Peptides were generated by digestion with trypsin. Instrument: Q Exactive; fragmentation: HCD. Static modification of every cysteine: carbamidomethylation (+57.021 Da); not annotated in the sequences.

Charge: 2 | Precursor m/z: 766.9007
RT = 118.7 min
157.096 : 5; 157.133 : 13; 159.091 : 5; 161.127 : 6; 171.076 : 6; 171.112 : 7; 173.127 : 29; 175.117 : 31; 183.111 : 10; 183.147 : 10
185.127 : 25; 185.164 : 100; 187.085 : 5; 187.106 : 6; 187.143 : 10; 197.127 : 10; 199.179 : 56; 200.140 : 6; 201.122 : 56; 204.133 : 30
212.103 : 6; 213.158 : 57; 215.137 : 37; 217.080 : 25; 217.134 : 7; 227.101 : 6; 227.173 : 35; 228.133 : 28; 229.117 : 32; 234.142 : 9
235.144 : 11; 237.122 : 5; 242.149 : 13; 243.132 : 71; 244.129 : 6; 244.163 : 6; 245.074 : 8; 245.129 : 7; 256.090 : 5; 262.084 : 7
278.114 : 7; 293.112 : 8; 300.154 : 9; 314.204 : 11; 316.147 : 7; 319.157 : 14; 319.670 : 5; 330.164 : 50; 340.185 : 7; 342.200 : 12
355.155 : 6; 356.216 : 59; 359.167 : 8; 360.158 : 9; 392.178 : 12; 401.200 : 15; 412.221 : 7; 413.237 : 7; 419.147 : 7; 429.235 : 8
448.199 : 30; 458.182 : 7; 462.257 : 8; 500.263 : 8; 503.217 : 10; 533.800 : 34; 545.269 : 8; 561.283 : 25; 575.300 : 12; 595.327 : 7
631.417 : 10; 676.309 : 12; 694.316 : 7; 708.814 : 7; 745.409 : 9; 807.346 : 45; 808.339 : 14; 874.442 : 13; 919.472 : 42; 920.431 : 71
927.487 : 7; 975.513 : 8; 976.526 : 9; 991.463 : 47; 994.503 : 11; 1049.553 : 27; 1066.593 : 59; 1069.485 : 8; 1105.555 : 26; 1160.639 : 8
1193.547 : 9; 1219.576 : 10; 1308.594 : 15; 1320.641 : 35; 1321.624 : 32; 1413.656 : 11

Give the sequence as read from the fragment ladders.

Since the precursor at m/z 766.9007 has charge 2+, its neutral mass is 1531.787 Da.

From the C-terminus, the y series, with water plus one proton (19.018) as its origin:
y2 204.133: +185.115 = possibly G + K
y3 319.157: +115.024 = D
y4 448.199: +129.042 = E
y5 561.283: +113.084 = L/I
y6 676.309: +115.026 = D
y7 807.346: +131.037 = M
y8 920.431: +113.085 = L/I
y9 991.463: +71.032 = A
y11 1219.576: +228.113 = possibly D + L/I, or E + V, or M + P
How far from the last y ion to MH+? 313.22 = a gap, left open

b series from the N-terminal end, starting value H+ (1.007):
b2 213.158: +212.151 = possibly L/I + V
b3 314.204: +101.046 = T
b4 429.235: +115.031 = D

Between the cleavages of b 429.235 and y 991.463, by the precursor mass: 113.10 = L/I

So far the sequence reads <gap 212.151>TDLALMDLED<gap 185.115>, with masses in place of the unread parts. I and L are not distinguished.

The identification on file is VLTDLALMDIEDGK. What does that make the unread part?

212.151 = VL (calculated 212.152)
185.115 = GK (calculated 185.116)
Total: 1531.780 Da calculated, 1531.787 Da from the precursor.

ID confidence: very high, 99%
Assignments: 204.13 -> y2, 319.16 -> y3, 448.20 -> y4, 561.28 -> y5, 676.31 -> y6, 807.35 -> y7, 920.43 -> y8, 991.46 -> y9, 1219.58 -> y11, 213.16 -> b2, 314.20 -> b3, 429.24 -> b4, 187.11 -> y2-NH3, 185.16 -> a2, 300.15 -> internal-DLA, 330.16 -> internal-LTD, 360.16 -> internal-LMD, 401.20 -> internal-TDLA, 413.24 -> internal-DLAL